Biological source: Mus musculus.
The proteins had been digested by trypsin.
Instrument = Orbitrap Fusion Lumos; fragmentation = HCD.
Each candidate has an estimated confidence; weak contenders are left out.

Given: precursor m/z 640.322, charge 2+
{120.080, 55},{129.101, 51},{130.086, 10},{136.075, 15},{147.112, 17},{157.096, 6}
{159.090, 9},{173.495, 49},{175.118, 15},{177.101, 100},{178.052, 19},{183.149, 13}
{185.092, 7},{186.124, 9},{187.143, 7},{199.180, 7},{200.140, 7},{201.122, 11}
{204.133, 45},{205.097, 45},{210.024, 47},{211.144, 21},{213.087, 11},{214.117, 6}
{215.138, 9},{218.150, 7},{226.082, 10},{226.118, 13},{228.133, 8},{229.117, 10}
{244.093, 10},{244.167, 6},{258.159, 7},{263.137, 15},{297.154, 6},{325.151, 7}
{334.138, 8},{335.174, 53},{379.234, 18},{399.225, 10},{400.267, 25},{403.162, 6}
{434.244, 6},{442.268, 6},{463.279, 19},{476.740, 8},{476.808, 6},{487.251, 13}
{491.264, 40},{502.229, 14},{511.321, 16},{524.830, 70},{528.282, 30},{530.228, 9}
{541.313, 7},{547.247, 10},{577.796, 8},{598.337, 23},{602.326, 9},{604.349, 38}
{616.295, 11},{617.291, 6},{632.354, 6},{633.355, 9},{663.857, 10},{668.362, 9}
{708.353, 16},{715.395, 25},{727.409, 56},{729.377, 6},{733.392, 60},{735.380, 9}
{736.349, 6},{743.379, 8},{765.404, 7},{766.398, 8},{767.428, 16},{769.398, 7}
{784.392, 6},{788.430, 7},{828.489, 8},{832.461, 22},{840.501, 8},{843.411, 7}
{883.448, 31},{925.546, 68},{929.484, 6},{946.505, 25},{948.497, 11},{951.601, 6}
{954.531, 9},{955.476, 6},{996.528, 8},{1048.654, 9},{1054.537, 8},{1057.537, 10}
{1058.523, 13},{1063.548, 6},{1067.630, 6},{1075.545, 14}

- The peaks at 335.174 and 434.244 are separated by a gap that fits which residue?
  With a residue mass of 99.068, valine (V) matches the gap of 99.070.

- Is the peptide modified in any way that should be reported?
  Nope.

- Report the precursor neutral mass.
  Take the m/z, subtract 1.00728, multiply what remains by 2, and you get 1278.629 Da.

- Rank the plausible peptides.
  GFENVELGVMGK
Posterior probability: 99%
Competing matches: none close

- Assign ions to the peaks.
  120.080 → imm. F
129.101 → y1-H2O
130.086 → y1-NH3
147.112 → y1
177.101 → a2
186.124 → y2-H2O
204.133 → y2
205.097 → b2
334.138 → b3
335.174 → y3
399.225 → int(VELG)
434.244 → y4
491.264 → y5
530.228 → b5-NH3
547.247 → b5
604.349 → y6
733.392 → y7
832.461 → y8
929.484 → y9-NH3
946.505 → y9
1057.537 → y10-H2O
1058.523 → y10-NH3
1075.545 → y10

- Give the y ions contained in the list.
  y1, y2, y3, y4, y5, y6, y7, y8, y9 and y10.

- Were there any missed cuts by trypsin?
  None were missed.